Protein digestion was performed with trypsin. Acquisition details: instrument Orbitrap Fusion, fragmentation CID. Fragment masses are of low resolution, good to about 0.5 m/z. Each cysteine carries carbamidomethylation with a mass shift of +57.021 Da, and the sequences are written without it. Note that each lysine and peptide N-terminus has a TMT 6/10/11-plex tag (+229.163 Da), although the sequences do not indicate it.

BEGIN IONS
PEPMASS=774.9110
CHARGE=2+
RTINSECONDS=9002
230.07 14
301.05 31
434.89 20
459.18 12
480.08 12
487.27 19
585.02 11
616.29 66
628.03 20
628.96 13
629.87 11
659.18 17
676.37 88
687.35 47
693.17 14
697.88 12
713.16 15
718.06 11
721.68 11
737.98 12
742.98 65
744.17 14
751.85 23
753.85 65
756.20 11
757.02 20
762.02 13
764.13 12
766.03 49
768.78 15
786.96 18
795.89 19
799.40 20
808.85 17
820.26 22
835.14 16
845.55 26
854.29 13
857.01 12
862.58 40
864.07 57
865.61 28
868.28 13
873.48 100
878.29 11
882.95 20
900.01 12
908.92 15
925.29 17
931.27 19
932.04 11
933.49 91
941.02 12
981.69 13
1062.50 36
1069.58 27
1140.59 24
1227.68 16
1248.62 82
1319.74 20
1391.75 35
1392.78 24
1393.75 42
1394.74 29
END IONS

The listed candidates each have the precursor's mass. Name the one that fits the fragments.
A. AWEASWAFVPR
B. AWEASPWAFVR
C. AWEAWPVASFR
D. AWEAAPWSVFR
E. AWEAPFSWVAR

It's C: AWEAWPVASFR. Compare the matched b and y ions: 8 for A, 8 for B, 14 for C, 9 for D and 9 for E.

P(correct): 99%
Annotated peaks: b5 = 873.48 | y8 = 933.49 | y6 = 676.37 | y10 = 1248.62 | b3 = 616.29 | prec-H2O 2+ = 766.03 | b4 = 687.35 | y7 = 862.58 | y9 = 1062.50 | b1 = 301.05 | b7 = 1069.58 | b8 = 1140.59 | b2 = 487.27 | b9 = 1227.68